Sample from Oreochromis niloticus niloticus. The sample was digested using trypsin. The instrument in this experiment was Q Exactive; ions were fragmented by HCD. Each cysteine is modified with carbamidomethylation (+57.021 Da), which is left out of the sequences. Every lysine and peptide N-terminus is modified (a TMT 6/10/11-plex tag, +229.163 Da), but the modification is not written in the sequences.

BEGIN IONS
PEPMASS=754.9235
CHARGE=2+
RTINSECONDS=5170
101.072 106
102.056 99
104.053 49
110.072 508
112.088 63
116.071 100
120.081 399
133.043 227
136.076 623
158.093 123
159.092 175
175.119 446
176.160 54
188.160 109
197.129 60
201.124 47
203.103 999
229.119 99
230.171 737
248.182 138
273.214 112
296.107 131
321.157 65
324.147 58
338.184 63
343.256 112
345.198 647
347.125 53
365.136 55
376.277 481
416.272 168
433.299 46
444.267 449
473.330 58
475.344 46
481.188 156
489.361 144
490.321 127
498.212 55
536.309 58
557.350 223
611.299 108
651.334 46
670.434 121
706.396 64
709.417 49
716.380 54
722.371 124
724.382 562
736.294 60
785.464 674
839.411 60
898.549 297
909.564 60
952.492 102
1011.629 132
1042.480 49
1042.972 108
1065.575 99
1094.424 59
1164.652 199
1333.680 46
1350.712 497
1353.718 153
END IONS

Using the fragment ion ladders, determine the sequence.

For precursor m/z 754.9235 and charge 2+: neutral mass 1507.832 Da.

The y series is read from the C-terminus and starts from water plus a proton (19.018):
y1 175.119: +156.101 = R
y2 338.184: +163.065 = Y
y3 498.212: +160.028 = C(+57.02)
y4 611.299: +113.087 = L/I
y5 724.382: +113.083 = L/I
y6 839.411: +115.029 = D
y7 952.492: +113.081 = L/I
y8 1065.575: +113.083 = L/I
y9 1164.652: +99.077 = V
Delta mass, final y ion to intact peptide (MH+): 344.19 = D with the terminal +229.16

b series, read from the N-terminus, beginning at a proton (1.007):
b1 345.198: +344.191 = D with the terminal +229.16
b2 444.267: +99.069 = V
b3 557.350: +113.083 = L/I
b4 670.434: +113.084 = L/I
b5 785.464: +115.030 = D
b6 898.549: +113.085 = L/I
b7 1011.629: +113.080 = L/I
Last b ion to MH+ minus water: 479.20 = residues left unassigned

Match = DVILDLICYR, mass (calc.) = 1507.827 Da. The steps do not tell L from I, so the letters chosen there are not shown by the ladders.

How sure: 0.99
Ions assigned: [(175.119, "y1 +R"), (338.184, "y2 +Y"), (498.212, "y3 +C"), (611.299, "y4 +I"), (724.382, "y5 +L"), (839.411, "y6 +D"), (952.492, "y7 +L"), (1065.575, "y8 +I"), (1164.652, "y9 +V"), (345.198, "b1 +D"), (444.267, "b2 +V"), (557.350, "b3 +I"), (670.434, "b4 +L"), (785.464, "b5 +D"), (898.549, "b6 +L"), (1011.629, "b7 +I"), (158.093, "y1-NH3"), (321.157, "y2-NH3"), (481.188, "y3-NH3"), (416.272, "a2"), (201.124, "internal LD-CO"), (229.119, "internal LD"), (112.088, "R-NH3 immonium"), (133.043, "C(cam) immonium"), (136.076, "Y immonium"), (230.171, "intact tag")]